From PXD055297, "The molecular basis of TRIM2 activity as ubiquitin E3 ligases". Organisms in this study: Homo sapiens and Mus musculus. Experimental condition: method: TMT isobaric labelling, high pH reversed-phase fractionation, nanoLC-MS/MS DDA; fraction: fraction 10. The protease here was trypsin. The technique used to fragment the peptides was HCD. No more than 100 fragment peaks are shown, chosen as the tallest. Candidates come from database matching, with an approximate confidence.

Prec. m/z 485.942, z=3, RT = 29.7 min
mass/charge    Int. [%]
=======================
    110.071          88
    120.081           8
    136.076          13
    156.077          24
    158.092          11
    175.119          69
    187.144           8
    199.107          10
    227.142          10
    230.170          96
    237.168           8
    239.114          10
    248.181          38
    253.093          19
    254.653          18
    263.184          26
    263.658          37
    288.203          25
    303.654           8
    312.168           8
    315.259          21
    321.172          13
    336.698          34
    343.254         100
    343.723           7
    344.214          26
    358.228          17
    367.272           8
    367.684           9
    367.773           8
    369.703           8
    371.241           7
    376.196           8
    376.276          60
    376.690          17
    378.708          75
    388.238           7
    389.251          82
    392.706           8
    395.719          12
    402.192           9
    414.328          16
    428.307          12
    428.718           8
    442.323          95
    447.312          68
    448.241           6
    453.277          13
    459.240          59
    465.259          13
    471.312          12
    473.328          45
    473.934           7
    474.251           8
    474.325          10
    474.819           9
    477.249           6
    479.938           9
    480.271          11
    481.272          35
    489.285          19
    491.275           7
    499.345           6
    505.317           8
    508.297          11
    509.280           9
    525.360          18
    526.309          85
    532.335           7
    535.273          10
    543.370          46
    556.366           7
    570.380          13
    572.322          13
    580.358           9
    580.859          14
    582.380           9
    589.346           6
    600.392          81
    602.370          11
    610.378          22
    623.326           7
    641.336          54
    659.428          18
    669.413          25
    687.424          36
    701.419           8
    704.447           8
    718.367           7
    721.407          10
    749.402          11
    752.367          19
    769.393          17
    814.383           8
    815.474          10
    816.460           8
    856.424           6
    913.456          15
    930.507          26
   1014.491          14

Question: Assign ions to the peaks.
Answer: 175.119 (y1 +R); 288.203 (y2 +L); 389.251 (y3 +T); 526.309 (y4 +H); 263.658 (y4²⁺); 641.336 (y5 +D); 321.172 (y5²⁺); 769.393 (y6 +Q); 856.424 (y7 +S); 428.718 (y7²⁺); 913.456 (y8 +G); 1014.491 (y9 +T); 343.254 (b1 +(tmt)-L); 442.323 (b2 +V); 543.370 (b3 +T); 600.392 (b4 +G); 687.424 (b5 +S); 930.507 (b7 +QD); 158.092 (y1-NH3); 371.241 (y3-H2O); 508.297 (y4-H2O); 509.280 (y4-NH3); 254.653 (y4-H2O²⁺); 623.326 (y5-H2O); 312.168 (y5-H2O²⁺); 752.367 (y6-NH3); 376.196 (y6-H2O²⁺); 376.690 (y6-NH3²⁺); 525.360 (b3-H2O); 582.380 (b4-H2O); 669.413 (b5-H2O); 315.259 (a1); 414.328 (a2); 659.428 (a5); 479.938 (p-H2O³⁺); 480.271 (p-NH3³⁺); 239.114 (internal HT); 253.093 (internal DH); 110.071 (Imm-H); 230.170 (tag ion)

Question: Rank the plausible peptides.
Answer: (tmt)-LVTGSQDHTLR
Match confidence: confident, 99%